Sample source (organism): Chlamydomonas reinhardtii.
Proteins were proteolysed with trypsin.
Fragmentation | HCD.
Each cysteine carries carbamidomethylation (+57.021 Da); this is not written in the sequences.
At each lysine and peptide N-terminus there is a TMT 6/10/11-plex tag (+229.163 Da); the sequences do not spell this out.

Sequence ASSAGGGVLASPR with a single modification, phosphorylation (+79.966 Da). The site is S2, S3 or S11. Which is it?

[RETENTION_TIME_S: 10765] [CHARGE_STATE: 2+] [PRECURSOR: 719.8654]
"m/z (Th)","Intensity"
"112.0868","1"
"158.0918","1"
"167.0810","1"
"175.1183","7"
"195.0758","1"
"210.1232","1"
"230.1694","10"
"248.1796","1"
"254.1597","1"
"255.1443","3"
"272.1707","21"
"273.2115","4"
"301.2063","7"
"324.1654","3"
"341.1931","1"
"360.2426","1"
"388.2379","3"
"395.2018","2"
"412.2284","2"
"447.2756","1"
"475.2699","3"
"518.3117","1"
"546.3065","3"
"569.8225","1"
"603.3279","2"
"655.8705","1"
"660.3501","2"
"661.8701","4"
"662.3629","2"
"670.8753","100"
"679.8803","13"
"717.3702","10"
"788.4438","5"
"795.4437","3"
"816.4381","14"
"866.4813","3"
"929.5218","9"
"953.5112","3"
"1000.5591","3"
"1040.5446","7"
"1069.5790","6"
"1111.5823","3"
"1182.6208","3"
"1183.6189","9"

S11 bears the modification, and the peptide is ASSAGGGVLAS(ph)PR. S11 accounts for b7 at 717.3702, b8 at 816.4381 and b9 at 929.5218, which S3 cannot do. With the modification on S11 there is a fit to b7 at 717.3702, b8 at 816.4381 and b9 at 929.5218; with it on S2 there is not.

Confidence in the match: confident
Interpreted peaks:
- immonium R-NH3, 112.0868
- y1-NH3, 158.0918
- y1, 175.1183
- tag ion, 230.1694
- y2-H2O, 254.1597
- y2-NH3, 255.1443
- y2, 272.1707
- a1, 273.2115
- b1, 301.2063
- y3-H3PO4, 341.1931
- a2, 360.2426
- b2, 388.2379
- y4-H3PO4, 412.2284
- a3, 447.2756
- b3, 475.2699
- a4, 518.3117
- b4, 546.3065
- b5, 603.3279
- b6, 660.3501
- precursor-H3PO4++, 670.8753
- b7, 717.3702
- a8, 788.4438
- y9-H3PO4, 795.4437
- b8, 816.4381
- y10-H3PO4, 866.4813
- b9, 929.5218
- y11-H3PO4, 953.5112
- b10, 1000.5591
- y12-H3PO4, 1040.5446
- b11-H3PO4, 1069.5790